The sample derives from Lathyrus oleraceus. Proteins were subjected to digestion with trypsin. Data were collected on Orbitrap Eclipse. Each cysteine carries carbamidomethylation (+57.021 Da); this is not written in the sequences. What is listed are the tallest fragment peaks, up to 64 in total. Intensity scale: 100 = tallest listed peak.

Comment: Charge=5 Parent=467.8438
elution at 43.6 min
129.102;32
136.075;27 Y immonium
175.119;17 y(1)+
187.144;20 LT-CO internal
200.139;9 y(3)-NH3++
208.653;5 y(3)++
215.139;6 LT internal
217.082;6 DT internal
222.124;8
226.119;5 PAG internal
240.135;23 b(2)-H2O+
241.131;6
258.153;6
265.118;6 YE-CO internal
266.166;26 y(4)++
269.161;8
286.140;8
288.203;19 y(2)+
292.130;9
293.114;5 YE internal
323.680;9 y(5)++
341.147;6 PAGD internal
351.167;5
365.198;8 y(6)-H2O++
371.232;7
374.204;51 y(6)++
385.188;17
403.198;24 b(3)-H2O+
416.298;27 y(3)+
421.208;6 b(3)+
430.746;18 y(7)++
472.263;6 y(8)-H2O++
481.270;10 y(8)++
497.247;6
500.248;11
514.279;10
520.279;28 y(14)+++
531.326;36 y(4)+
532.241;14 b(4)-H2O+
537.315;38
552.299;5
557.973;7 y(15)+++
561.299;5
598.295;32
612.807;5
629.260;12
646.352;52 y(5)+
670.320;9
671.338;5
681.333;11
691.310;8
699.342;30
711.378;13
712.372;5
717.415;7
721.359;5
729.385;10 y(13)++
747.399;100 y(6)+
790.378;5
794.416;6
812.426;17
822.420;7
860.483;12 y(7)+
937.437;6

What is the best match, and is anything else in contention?
EKYENLTRPAGDTLTDDKLR [confident]

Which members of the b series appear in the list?
b3.

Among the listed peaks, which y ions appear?
y1, y2, y3, y4, y5, y6, y7, y8, y13, y14 and y15.

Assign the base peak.
Peak at m/z 747.399, assigned y(6)+: the last 6 residues (TDDKLR), charge 1+.